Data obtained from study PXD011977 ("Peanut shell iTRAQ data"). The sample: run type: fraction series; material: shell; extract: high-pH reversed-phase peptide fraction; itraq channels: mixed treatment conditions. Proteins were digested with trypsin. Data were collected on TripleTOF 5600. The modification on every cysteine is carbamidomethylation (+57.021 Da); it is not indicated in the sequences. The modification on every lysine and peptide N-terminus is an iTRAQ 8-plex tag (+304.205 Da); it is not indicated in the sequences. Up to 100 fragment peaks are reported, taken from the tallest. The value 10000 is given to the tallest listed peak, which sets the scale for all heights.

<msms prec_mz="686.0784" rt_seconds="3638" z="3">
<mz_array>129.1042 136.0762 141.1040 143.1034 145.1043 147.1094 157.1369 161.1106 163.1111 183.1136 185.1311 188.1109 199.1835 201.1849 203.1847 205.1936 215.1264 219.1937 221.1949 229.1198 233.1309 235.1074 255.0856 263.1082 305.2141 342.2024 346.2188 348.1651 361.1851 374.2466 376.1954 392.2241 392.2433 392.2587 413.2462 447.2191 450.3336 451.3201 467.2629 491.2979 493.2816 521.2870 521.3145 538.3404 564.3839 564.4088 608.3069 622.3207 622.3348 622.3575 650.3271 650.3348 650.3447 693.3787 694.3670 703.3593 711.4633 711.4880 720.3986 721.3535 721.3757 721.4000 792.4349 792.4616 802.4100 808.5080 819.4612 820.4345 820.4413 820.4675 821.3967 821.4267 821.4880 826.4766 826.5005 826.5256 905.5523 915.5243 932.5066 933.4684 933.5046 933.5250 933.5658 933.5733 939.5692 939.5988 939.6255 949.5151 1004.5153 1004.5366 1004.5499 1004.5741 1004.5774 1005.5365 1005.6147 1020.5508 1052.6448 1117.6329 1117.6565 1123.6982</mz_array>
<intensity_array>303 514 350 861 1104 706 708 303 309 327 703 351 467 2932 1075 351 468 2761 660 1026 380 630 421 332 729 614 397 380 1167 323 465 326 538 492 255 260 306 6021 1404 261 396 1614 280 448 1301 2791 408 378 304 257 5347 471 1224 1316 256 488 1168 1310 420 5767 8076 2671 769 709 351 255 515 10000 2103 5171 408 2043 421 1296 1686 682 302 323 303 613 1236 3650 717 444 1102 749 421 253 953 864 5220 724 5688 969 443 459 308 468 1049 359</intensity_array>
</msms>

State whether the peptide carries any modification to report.
None.

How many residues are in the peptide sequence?
It contains 13 residues.

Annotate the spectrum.
451.3201: y1 +K
564.4088: y2 +L
711.4633: y3 +F
826.5005: y4 +D
939.5692: y5 +I
1052.6448: y6 +I
1123.6982: y7 +A
392.2433: b1 +S
521.2870: b2 +E
650.3271: b3 +E
721.3757: b4 +A
820.4345: b5 +V
933.5250: b6 +L
1004.5499: b7 +A
1117.6329: b8 +I
703.3593: b4-H2O
802.4100: b5-H2O
915.5243: b6-H2O
622.3348: a3
792.4349: a5
229.1198: int. ID
342.2024: int. IID
305.2141: cleaved tag

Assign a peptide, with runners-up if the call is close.
SEEAVLAIIDFLK
ID confidence: 99%
Competing matches: nothing close

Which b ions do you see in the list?
b1, b2, b3, b4, b5, b6, b7 and b8.

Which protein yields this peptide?
Uncharacterized protein (Ahy_B01g055858, A0A445AXE2), residues 321 to 333 (other genes whose proteins hold it: 1).

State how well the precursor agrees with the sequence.
The error is +2.7 ppm, given a calculated m/z of 686.0765.

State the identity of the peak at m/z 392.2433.
The peak at m/z 392.2433 is assigned to b1, which represents the first residue (S), charge 1+.